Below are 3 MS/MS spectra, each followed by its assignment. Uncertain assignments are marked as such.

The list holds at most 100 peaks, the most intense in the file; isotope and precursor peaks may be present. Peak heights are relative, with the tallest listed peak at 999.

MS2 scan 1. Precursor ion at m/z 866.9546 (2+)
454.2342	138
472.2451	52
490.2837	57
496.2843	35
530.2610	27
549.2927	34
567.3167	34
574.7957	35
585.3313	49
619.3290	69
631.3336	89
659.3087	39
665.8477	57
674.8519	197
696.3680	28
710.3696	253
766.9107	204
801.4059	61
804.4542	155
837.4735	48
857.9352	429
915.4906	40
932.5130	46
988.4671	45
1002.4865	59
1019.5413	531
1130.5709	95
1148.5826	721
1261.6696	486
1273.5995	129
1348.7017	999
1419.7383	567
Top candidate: EALASLESQK[Carbamidomethyl]EETIK
Estimated probability: 0.75
Also possible: none of these (prob. 0.25)
Assigned peaks:
m/z 454.2342: b5-H2O
m/z 472.2451: b5
m/z 490.2837: y4
m/z 530.2610: internal ESQK[Carbamidomethyl]
m/z 567.3167: b6-H2O
m/z 574.7957: y9²⁺
m/z 585.3313: b6
m/z 619.3290: y5
m/z 631.3336: y10²⁺
m/z 665.8477: y11-H2O²⁺
m/z 674.8519: y11²⁺
m/z 696.3680: b7-H2O
m/z 710.3696: y12²⁺
m/z 766.9107: y13²⁺
m/z 801.4059: b8
m/z 804.4542: y6
m/z 857.9352: precursor-H2O²⁺
m/z 915.4906: y7-NH3
m/z 932.5130: y7
m/z 1019.5413: y8
m/z 1130.5709: y9-H2O
m/z 1148.5826: y9
m/z 1261.6696: y10
m/z 1348.7017: y11
m/z 1419.7383: y12

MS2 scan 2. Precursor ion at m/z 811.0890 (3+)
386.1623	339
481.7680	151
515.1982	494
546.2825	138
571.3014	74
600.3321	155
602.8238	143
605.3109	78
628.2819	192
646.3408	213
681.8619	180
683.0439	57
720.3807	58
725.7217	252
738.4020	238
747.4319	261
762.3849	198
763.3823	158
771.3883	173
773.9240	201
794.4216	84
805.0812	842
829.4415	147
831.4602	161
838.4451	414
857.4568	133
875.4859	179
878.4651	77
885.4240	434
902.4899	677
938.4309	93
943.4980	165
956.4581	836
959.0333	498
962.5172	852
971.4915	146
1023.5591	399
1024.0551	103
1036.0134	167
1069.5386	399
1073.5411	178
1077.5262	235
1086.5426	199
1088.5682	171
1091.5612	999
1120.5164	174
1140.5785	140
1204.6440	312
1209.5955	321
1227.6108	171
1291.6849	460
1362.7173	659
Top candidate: [Formyl]-VEEELKEALASLESQKEETIK
Estimated probability: 0.75
Also possible: none of these (prob. 0.25)
Assigned peaks:
m/z 386.1623: b3
m/z 481.7680: y8²⁺
m/z 515.1982: b4
m/z 546.2825: y9²⁺
m/z 602.8238: y10²⁺
m/z 605.3109: b11-H2O²⁺
m/z 628.2819: b5
m/z 646.3408: y11²⁺
m/z 681.8619: y12²⁺
m/z 725.7217: y19³⁺
m/z 738.4020: y13²⁺
m/z 747.4319: y6
m/z 773.9240: y14²⁺
m/z 805.0812: precursor-H2O³⁺
m/z 829.4415: y15-H2O²⁺
m/z 838.4451: y15²⁺
m/z 875.4859: y7
m/z 885.4240: b7
m/z 902.4899: y16²⁺
m/z 956.4581: b8
m/z 959.0333: y17²⁺
m/z 962.5172: y8
m/z 971.4915: b17²⁺
m/z 1023.5591: y18²⁺
m/z 1024.0551: y18²⁺ isotope
m/z 1036.0134: b18²⁺
m/z 1069.5386: b9
m/z 1073.5411: y9-H2O
m/z 1077.5262: b19-H2O²⁺
m/z 1086.5426: b19²⁺
m/z 1091.5612: y9
m/z 1140.5785: b10
m/z 1204.6440: y10
m/z 1209.5955: b11-H2O
m/z 1227.6108: b11
m/z 1291.6849: y11
m/z 1362.7173: y12

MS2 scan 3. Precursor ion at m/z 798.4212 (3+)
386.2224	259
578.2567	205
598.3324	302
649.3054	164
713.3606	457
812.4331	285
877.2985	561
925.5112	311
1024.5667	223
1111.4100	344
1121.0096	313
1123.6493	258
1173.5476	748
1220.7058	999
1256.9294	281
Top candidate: RM[Oxidation]PTFFETFPVVLVDGD[Dehydrated]GIVR
Estimated probability: 0.30
Also possible: none of these (prob. 0.70)
Assigned peaks:
m/z 598.3324: y6
m/z 649.3054: b5
m/z 713.3606: y7
m/z 812.4331: y8
m/z 925.5112: y9
m/z 1024.5667: y10
m/z 1123.6493: y11
m/z 1173.5476: b9
m/z 1220.7058: y12

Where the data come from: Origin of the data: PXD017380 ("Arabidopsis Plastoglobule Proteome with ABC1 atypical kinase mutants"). The sample originates from Arabidopsis thaliana. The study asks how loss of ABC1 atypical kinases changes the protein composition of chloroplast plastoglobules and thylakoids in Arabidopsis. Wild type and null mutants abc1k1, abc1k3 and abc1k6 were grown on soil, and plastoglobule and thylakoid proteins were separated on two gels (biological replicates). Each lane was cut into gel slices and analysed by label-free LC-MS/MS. Thylakoids pelleted from leaf homogenate; plastoglobules released by sonication and floated on sucrose, lyophilized; SDS-PAGE, lanes cut into 7 or 9 slices, in-gel trypsin digestion; label-free nano-LC-MS/MS on Q Exactive. The sample was digested using trypsin. Measured on Q Exactive.